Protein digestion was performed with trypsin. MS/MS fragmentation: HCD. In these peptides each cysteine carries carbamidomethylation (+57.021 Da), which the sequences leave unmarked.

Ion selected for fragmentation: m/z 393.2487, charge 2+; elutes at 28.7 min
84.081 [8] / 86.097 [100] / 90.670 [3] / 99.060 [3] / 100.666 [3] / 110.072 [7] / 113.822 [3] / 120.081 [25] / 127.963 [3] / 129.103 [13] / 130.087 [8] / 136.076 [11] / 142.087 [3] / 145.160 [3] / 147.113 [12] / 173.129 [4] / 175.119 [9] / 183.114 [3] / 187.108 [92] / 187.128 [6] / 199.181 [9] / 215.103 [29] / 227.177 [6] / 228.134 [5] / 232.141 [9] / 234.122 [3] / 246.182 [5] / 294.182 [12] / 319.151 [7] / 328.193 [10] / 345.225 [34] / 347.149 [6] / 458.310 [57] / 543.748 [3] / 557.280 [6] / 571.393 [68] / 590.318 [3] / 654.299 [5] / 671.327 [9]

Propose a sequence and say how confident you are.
{"DVILLGR": "very high, 98%"}

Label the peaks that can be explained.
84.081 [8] [unknown] / 86.097 [100] [immonium L/I] / 90.670 [3] [unknown] / 99.060 [3] [unknown] / 100.666 [3] [unknown] / 110.072 [7] [unknown] / 113.822 [3] [unknown] / 120.081 [25] [unknown] / 127.963 [3] [unknown] / 129.103 [13] [unknown] / 130.087 [8] [unknown] / 136.076 [11] [unknown] / 142.087 [3] [unknown] / 145.160 [3] [unknown] / 147.113 [12] [unknown] / 173.129 [4] [unknown] / 175.119 [9] [y1] / 183.114 [3] [unknown] / 187.108 [92] [a2] / 187.128 [6] [unknown] / 199.181 [9] [internal IL-CO] / 215.103 [29] [b2] / 227.177 [6] [internal IL] / 228.134 [5] [unknown] / 232.141 [9] [y2] / 234.122 [3] [unknown] / 246.182 [5] [unknown] / 294.182 [12] [unknown] / 319.151 [7] [unknown] / 328.193 [10] [unknown] / 345.225 [34] [y3] / 347.149 [6] [unknown] / 458.310 [57] [y4] / 543.748 [3] [unknown] / 557.280 [6] [unknown] / 571.393 [68] [y5] / 590.318 [3] [unknown] / 654.299 [5] [unknown] / 671.327 [9] [unknown]